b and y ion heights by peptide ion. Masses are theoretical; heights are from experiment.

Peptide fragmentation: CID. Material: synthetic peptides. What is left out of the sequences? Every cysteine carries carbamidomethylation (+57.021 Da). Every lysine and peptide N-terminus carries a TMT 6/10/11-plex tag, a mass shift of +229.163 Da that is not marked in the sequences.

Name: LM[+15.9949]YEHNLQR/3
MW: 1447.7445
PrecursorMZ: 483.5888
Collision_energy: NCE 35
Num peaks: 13
175.119 200 y1
334.185 899 y5^2+
343.254 100 b1
416.262 500 y3
460.231 799 b5^2+
490.290 300 b2
517.252 599 b6^2+
530.305 999 y4
573.794 200 b7^2+
637.824 400 b8^2+
653.353 200 b3
667.363 599 y5
782.396 400 b4

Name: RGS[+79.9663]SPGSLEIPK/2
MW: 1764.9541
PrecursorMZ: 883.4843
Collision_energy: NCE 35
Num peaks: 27
376.276 260 y1
386.271 100 b1
443.293 20 b2
458.289 10 y6^2+
473.328 999 y2
526.260 10 b8^2+
586.413 200 y3
610.291 20 b3
647.324 10 b10^2+
690.852 10 y11^2+
695.850 130 b11^2+
697.323 130 b4
715.455 80 y4
794.376 100 b5
828.539 190 y5
851.397 629 b6
915.571 60 y6
938.429 10 b7
972.593 80 y7
1051.514 90 b8
1069.646 549 y8
1156.677 320 y9
1180.556 210 b9
1293.640 460 b10
1323.676 20 y10
1380.697 40 y11
1390.693 50 b11

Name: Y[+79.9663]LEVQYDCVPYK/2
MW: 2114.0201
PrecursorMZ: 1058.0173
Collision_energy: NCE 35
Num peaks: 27
376.276 210 y1
473.200 100 b1
505.763 20 y6^2+
539.339 50 y2
586.284 60 b2
587.294 10 y7^2+
636.392 999 y3
700.858 30 y9^2+
715.327 230 b3
735.460 130 y4
765.379 20 y10^2+
814.395 220 b4
821.921 10 y11^2+
895.491 500 y5
942.453 320 b5
1010.518 240 y6
1105.517 120 b6
1173.581 240 y7
1220.544 569 b7
1301.640 150 y8
1380.574 90 b8
1400.708 150 y9
1479.643 500 b9
1529.751 50 y10
1576.696 20 b10
1642.835 80 y11
1739.759 50 b11

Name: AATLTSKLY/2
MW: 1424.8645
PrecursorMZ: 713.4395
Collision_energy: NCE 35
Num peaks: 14
301.207 220 b1
372.244 210 b2
473.292 260 b3
566.361 929 b7^2+
586.376 220 b4
622.903 999 b8^2+
652.423 100 y3
687.424 180 b5
739.455 230 y4
774.456 60 b6
840.503 420 y5
953.587 240 y6
1054.635 310 y7
1125.672 310 y8